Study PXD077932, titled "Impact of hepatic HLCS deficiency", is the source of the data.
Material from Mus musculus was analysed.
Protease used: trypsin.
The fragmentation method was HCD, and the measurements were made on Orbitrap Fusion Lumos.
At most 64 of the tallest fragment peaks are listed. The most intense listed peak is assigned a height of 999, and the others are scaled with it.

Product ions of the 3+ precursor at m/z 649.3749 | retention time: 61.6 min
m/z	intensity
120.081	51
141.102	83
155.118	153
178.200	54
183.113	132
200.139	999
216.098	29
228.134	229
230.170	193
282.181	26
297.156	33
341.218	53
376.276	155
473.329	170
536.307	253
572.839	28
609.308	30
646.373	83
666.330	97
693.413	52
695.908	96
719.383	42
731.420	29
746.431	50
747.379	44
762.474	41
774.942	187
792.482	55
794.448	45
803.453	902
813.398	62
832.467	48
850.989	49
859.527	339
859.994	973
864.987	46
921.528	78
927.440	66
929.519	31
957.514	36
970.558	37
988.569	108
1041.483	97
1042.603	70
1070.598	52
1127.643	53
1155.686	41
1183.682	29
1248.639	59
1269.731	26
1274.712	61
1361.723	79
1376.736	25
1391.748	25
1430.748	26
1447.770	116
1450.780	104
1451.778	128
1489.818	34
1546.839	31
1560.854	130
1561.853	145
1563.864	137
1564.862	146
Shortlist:
* NILGGTVFREPIIC[Carbamidomethyl]K[TMT6plex]	99%
Formula: C85[13C]4H149N22[15N]O23S
Precursor error: +0.3 ppm
Explained intensity: 64%
Backbone bonds with an ion: 12 of 14
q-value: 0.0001
From protein: Isocitrate dehydrogenase [NADP], mitochondrial (Idh2, P54071)
Position in protein: 141-155
Protein's organism: Mus musculus
Precursor neutral mass: 1945.103 Da
Residues the ladder does not order: N1-I2
What each peak is: 376.28 [y1]; 536.31 [y2]; 762.47 [y4]; 859.53 [y5]; 988.57 [y6]; 572.84 [y7 2+]; 646.37 [y8 2+]; 695.91 [y9 2+]; 746.43 [y10 2+]; 774.94 [y11 2+]; 803.45 [y12 2+]; 859.99 [y13 2+]; 228.13 [b2]; 341.22 [b3]; 970.56 [y6-H2O]; 1127.64 [y7-NH3]; 1274.71 [y8-NH3]; 794.45 [y12-H2O 2+]; 850.99 [y13-H2O 2+]; 200.14 [a2]; 216.10 [GGT internal]; 120.08 [Imm-F]; 230.17 [intact tag]